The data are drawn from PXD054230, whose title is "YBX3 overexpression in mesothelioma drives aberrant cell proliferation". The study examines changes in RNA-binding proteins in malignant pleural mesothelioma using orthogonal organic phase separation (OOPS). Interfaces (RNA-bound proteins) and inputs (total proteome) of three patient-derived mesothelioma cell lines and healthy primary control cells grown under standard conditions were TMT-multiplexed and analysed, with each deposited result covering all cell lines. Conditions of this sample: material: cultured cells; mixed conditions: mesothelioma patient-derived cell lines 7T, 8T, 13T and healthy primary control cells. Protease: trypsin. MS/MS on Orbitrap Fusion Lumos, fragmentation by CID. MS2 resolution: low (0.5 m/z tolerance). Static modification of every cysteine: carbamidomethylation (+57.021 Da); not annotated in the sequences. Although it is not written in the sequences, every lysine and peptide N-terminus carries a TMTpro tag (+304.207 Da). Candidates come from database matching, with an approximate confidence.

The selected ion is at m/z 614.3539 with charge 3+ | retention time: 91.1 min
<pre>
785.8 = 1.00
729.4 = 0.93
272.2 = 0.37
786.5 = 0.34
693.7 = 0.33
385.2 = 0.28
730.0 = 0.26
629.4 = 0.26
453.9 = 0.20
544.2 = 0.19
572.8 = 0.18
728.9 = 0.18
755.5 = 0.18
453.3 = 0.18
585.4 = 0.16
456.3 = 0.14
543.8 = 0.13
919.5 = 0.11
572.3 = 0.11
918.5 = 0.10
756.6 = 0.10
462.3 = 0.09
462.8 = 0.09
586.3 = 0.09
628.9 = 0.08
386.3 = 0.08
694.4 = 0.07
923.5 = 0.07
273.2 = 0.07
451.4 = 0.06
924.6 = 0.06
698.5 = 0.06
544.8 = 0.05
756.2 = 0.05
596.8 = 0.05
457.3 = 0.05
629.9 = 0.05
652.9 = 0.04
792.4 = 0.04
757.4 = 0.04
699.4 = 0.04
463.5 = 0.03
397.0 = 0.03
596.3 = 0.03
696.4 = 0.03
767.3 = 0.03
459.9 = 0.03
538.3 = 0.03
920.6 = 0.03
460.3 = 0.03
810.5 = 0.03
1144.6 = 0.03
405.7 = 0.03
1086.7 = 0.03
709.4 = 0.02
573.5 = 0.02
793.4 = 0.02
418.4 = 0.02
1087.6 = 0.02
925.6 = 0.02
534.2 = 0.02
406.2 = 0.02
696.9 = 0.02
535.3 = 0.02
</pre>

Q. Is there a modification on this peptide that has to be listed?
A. No reportable modification.

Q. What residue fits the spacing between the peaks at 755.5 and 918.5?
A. Between the peaks lies a gap of 163.0, matching tyrosine (Y), for which the residue mass is 163.1.

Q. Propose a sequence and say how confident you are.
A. AGYLTLYGIEALPR, secure

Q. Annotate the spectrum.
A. 272.2 = y2, 385.2 = y3, 386.3 = y3 iso1, 456.3 = y4, 457.3 = y4 iso1, 459.9 = y8^2, 462.3 = b6^2, 544.2 = b7^2, 572.3 = b8^2, 585.4 = y5, 596.3 = b3, 628.9 = b9^2, 693.7 = b10^2, 698.5 = y6, 709.4 = b4, 728.9 = b11^2, 755.5 = y7, 785.8 = b12^2, 792.4 = b5-H2O, 793.4 = b5-H2O iso1, 810.5 = b5, 918.5 = y8, 923.5 = b6, 1086.7 = b7, 1087.6 = b7 iso1

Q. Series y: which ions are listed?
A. y2, y3, y4, y5, y6, y7 and y8.

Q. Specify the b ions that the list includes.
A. b3, b4, b5, b6, b7, b8, b9, b10, b11 and b12.

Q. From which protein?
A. Prostacyclin synthase (PTGIS, Q16647), residues 175 to 188.